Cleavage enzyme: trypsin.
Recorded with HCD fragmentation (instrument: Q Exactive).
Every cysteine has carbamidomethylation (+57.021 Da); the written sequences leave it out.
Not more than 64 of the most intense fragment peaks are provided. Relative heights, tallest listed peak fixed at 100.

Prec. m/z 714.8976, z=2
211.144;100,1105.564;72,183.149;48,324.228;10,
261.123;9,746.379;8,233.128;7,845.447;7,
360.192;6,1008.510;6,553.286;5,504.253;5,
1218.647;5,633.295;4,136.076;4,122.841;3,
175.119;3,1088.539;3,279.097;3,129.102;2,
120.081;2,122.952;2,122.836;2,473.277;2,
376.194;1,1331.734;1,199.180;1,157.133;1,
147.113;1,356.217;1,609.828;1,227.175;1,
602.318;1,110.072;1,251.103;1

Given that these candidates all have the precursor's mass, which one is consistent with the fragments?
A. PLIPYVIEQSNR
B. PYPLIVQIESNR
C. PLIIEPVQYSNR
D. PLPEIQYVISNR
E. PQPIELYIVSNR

The answer is A, PLIPYVIEQSNR.

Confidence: 99%
Interpreted peaks: b2+ = 211.144 | y9+ = 1105.564 | a2+ = 183.149 | b3+ = 324.228 | PY internal = 261.123 | y6+ = 746.379 | PY-CO internal = 233.128 | y7+ = 845.447 | PYV internal = 360.192 | y8+ = 1008.510 | y9++ = 553.286 | y4+ = 504.253 | y10+ = 1218.647 | y5+ = 633.295 | imm. Y = 136.076 | y1+ = 175.119 | y9-NH3+ = 1088.539 | IPYV internal = 473.277 | y3+ = 376.194 | y11+ = 1331.734 | LI-CO internal = 199.180 | y10++ = 609.828 | LI internal = 227.175 | PYVIE internal = 602.318